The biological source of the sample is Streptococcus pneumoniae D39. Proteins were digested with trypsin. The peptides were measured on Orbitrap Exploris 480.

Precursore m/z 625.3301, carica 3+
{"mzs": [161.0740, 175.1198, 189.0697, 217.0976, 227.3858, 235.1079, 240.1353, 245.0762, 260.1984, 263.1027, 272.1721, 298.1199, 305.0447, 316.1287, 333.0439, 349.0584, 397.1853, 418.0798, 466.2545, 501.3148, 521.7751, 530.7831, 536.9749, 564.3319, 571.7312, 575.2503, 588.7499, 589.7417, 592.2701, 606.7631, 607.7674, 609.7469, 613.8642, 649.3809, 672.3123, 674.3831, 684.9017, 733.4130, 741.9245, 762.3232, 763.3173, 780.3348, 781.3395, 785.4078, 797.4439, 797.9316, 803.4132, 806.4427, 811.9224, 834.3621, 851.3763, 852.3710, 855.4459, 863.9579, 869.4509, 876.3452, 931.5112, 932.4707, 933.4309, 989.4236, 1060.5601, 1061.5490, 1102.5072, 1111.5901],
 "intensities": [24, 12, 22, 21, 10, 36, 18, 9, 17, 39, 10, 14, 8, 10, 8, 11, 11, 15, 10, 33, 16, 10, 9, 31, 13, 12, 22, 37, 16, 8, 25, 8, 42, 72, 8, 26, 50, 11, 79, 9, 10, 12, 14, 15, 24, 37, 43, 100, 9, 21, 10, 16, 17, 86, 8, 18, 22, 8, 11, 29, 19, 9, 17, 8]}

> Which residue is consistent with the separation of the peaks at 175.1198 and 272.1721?
The gap amounts to 97.0523; the matching residue is proline (P) at residue mass 97.0528.

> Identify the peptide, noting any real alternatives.
FDENAAVIIREDKTPR
Certainty: very high
Competing matches: none

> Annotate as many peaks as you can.
175.1198 = y1; 235.1079 = a2; 245.0762 = internal-DE; 263.1027 = b2; 272.1721 = y2; 501.3148 = y4; 564.3319 = y9 2+; 613.8642 = y10 2+; 649.3809 = y11 2+; 684.9017 = y12 2+; 733.4130 = y13-NH3 2+; 741.9245 = y13 2+; 797.4439 = y14-H2O 2+; 797.9316 = y14-NH3 2+; 806.4427 = y14 2+; 855.4459 = y15-NH3 2+; 863.9579 = y15 2+; 1111.5901 = b10-H2O

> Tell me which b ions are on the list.
b2.

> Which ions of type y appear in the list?
y1, y2, y4, y9, y10, y11, y12, y13, y14 and y15.